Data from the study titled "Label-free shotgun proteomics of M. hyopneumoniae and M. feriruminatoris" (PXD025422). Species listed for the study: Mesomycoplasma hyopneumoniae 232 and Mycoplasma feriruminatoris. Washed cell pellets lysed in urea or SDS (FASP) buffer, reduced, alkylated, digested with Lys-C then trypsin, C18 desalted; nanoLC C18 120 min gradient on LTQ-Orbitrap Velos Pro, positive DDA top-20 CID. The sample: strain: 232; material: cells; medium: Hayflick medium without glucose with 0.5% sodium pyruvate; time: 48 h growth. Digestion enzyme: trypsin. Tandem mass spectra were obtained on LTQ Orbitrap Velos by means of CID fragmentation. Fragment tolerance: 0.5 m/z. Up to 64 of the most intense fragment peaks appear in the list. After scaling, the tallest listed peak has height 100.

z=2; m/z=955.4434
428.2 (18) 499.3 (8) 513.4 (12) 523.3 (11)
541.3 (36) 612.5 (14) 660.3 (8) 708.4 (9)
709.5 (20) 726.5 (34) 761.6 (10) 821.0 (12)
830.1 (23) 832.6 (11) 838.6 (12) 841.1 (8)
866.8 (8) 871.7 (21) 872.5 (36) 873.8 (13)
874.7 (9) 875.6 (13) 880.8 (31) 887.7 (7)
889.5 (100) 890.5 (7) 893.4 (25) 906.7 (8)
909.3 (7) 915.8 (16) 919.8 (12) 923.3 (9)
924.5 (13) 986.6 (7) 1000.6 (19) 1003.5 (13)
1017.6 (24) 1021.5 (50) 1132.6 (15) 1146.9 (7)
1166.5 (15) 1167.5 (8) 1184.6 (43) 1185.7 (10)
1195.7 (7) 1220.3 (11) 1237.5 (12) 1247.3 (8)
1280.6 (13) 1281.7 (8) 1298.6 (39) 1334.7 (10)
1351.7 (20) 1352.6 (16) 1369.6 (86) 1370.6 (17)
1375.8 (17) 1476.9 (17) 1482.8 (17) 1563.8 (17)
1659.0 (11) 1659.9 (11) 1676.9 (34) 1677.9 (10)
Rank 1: IDQAIANYQDDQTSLTN
Confidence: almost certain
Other contenders: none close
Mods: none | Monoisotopic mass: 1908.8701 Da | Error: +1.1 ppm | Share of listed intensity explained: 67% | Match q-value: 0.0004 | Organism: Mesomycoplasma hyopneumoniae | Specificity: one end was not made by the enzyme | Order not fixed by the main ion series: I1-A4, D11-Q12, T16-N17
Peak annotations:
893.4,y(8)
1021.5,y(9) +Q
1184.6,y(10) +Y
1298.6,y(11) +N
1369.6,y(12) +A
1482.8,y(13) +I
428.2,b(4)
541.3,b(5) +I
612.5,b(6) +A
726.5,b(7) +N
889.5,b(8) +Y
1017.6,b(9) +Q
1132.6,b(10) +D
1375.8,b(12) +DQ
1476.9,b(13) +T
1563.8,b(14) +S
1676.9,b(15) +L
1003.5,y(9)-H2O
1280.6,y(11)-H2O
1351.7,y(12)-H2O
523.3,b(5)-H2O
708.4,b(7)-H2O
709.5,b(7)-NH3
872.5,b(8)-NH3
1000.6,b(9)-NH3
513.4,a(5)
890.5,b(8) iso1
1185.7,y(10) iso1
1281.7,y(11)-H2O iso1
1370.6,y(12) iso1
1677.9,b(15) iso1